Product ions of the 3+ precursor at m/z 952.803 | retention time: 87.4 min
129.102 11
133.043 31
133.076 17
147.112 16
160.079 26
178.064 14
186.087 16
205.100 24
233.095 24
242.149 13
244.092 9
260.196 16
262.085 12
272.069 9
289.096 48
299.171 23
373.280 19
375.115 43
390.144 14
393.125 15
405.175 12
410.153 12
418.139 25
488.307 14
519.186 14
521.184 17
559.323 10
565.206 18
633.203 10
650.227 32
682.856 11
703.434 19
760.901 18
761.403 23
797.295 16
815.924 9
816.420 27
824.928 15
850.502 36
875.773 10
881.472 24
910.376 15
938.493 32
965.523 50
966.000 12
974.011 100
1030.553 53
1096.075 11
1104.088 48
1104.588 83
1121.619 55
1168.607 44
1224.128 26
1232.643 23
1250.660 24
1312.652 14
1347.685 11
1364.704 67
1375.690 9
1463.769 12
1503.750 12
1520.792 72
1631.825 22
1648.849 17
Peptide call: MTC(+57.02)QEFIANLQGVNEGVDFSKDLLK
Estimated confidence: 99%
PTMs: carbamidomethylation on C3; Molecular formula: C124H198N32O41S2; Calculated monoisotopic mass: 2855.3834 Da; Intensity explained: 91%; Cleavages seen: 21 of 24; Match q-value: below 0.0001; Protein's organism: Homo sapiens; Observed mass: 2855.387 Da; Order not shown by the fragments: M1-T2, G16-V17, S20-K21
Assigned peaks:
- y1-H2O, 129.102
- imm C(cam), 133.043
- y1, 147.112
- internal AN, 186.087
- a2, 205.100
- b2, 233.095
- internal LQ, 242.149
- internal NE, 244.092
- y2, 260.196
- internal TC(+57.02), 262.085
- internal C(+57.02)Q, 289.096
- internal IAN, 299.171
- y3, 373.280
- b3-H2O, 375.115
- internal TC(+57.02)Q, 390.144
- b3, 393.125
- internal QEF, 405.175
- internal C(+57.02)QE, 418.139
- y4, 488.307
- internal TC(+57.02)QE, 519.186
- b4, 521.184
- internal C(+57.02)QEF, 565.206
- b5-NH3, 633.203
- b5, 650.227
- y12²⁺, 682.856
- y6, 703.434
- y14²⁺, 760.901
- y14²⁺ isotope, 761.403
- b6, 797.295
- y15-H2O²⁺, 815.924
- y15-NH3²⁺, 816.420
- y15²⁺, 824.928
- y7, 850.502
- y16²⁺, 881.472
- b7, 910.376
- y17²⁺, 938.493
- y8, 965.523
- y18²⁺, 974.011
- y19²⁺, 1030.553
- y20²⁺, 1104.088
- y10-NH3, 1104.588
- y10, 1121.619
- y21²⁺, 1168.607
- y22-NH3²⁺, 1224.128
- y22²⁺, 1232.643
- y11, 1250.660
- y23²⁺, 1312.652
- y12-NH3, 1347.685
- y12, 1364.704
- y13, 1463.769
- y14, 1520.792
- y15-NH3, 1631.825
- y15, 1648.849

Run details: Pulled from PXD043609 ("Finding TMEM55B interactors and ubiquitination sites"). The sample derives from Homo sapiens. Sample details: strain: U2OS; material: cells; genotype: overexpression of TMEM55B-GFP; extract: GFP immunoprecipitation, gel bands. Proteolysis: trypsin. Instrument: Orbitrap Fusion Lumos, HCD.